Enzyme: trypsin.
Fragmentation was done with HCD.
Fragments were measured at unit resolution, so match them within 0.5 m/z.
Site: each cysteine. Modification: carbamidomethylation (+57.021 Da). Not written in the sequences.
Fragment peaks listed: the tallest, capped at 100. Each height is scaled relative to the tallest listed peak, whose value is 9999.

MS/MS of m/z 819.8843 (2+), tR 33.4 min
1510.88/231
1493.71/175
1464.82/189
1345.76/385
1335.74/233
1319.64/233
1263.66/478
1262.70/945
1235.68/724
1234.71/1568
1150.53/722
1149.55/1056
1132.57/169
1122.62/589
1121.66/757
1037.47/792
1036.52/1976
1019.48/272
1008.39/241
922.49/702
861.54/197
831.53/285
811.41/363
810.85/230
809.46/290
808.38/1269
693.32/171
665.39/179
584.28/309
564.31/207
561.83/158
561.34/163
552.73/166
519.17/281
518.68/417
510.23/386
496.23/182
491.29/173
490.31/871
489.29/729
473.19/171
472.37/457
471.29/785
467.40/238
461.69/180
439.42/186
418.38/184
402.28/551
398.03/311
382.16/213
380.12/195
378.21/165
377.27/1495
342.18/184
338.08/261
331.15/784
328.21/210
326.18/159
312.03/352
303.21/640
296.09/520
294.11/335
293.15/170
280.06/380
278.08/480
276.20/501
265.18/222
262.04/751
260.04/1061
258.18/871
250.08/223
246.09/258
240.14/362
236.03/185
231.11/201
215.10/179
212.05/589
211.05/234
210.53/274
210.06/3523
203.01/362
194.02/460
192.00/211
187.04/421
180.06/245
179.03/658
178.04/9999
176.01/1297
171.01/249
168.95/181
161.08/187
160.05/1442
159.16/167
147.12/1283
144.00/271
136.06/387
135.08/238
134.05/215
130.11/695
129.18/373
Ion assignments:
129.18 → y1-H2O
130.11 → y1-NH3
147.12 → y1
258.18 → y2-H2O
265.18 → a2
276.20 → y2
293.15 → b2
377.27 → y3
378.21 → y3 13C
490.31 → y4
491.29 → y4 13C
564.31 → b4
693.32 → b5
808.38 → b6
809.46 → b6 13C
831.53 → y7
922.49 → b7
1019.48 → b8-NH3
1036.52 → b8
1037.47 → b8 13C
1149.55 → b9
1150.53 → b9 13C
1234.71 → a10
1262.70 → b10
1263.66 → b10 13C
1345.76 → b11-H2O
Sequence: YERDEDNNLLTEK
Reliability: 99%
Runners-up: none in contention
Mods: none
Formula: C68H107N19O28
Error: +0.5 ppm
Share of listed intensity explained: 31%
Bonds covered: 10 of 12
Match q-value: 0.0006
Termini: one end was not made by the enzyme